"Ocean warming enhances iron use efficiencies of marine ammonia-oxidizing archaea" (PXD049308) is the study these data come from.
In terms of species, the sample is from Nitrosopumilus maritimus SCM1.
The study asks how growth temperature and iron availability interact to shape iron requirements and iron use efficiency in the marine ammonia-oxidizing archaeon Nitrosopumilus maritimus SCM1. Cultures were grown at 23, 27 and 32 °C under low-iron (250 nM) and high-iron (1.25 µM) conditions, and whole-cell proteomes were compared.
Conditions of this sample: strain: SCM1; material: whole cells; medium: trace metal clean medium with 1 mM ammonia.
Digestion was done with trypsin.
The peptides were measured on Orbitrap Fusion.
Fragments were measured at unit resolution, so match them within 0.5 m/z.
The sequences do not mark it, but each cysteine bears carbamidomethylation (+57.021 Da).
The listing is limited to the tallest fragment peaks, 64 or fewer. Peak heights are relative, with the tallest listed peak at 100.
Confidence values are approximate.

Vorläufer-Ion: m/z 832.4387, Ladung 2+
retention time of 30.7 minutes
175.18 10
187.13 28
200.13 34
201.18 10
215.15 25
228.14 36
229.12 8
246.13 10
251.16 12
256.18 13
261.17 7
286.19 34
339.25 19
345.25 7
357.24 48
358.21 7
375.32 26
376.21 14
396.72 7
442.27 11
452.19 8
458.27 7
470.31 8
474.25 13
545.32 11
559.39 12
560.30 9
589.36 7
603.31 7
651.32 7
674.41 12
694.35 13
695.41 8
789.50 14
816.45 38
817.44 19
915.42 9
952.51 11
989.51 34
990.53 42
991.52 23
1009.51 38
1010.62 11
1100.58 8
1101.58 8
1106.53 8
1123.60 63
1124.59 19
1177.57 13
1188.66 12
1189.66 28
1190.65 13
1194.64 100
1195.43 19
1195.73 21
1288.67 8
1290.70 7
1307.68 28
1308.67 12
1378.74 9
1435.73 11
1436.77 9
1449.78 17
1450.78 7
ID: TLAAIANGYDDTLVAR (confidence 0.99)
PTMs: none
Chemical formula: C72H118N20O25
Theoretical neutral mass: 1662.8577 Da
Error: +3.1 ppm
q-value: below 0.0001
Taxon: Nitrosopumilus maritimus
Order not fixed by the main ion series: T1-L2
Marked peaks:
175.18 10 y1
187.13 28 a2
200.13 34 unknown
201.18 10 unknown
215.15 25 b2
228.14 36 y2-H2O
229.12 8 unknown
246.13 10 y2
251.16 12 unknown
256.18 13 unknown
261.17 7 unknown
286.19 34 b3
339.25 19 b4-H2O
345.25 7 y3
357.24 48 b4
358.21 7 b4 M+1
375.32 26 unknown
376.21 14 unknown
396.72 7 unknown
442.27 11 a5
452.19 8 b5-H2O
458.27 7 y4
470.31 8 b5
474.25 13 unknown
545.32 11 unknown
559.39 12 y5
560.30 9 unknown
589.36 7 unknown
603.31 7 unknown
651.32 7 unknown
674.41 12 y6
694.35 13 b8-H2O
695.41 8 unknown
789.50 14 y7
816.45 38 unknown
817.44 19 unknown
915.42 9 unknown
952.51 11 y8
989.51 34 unknown
990.53 42 b10
991.52 23 unknown
1009.51 38 y9
1010.62 11 y9 M+1
1100.58 8 unknown
1101.58 8 unknown
1106.53 8 y10-NH3
1123.60 63 y10
1124.59 19 y10 M+1
1177.57 13 y11-NH3
1188.66 12 b12-H2O
1189.66 28 b12-NH3
1190.65 13 b12-NH3 M+1
1194.64 100 y11
1195.43 19 unknown
1195.73 21 unknown
1288.67 8 unknown
1290.70 7 y12-NH3
1307.68 28 y12
1308.67 12 y12 M+1
1378.74 9 y13
1435.73 11 unknown
1436.77 9 unknown
1449.78 17 y14
1450.78 7 y14 M+1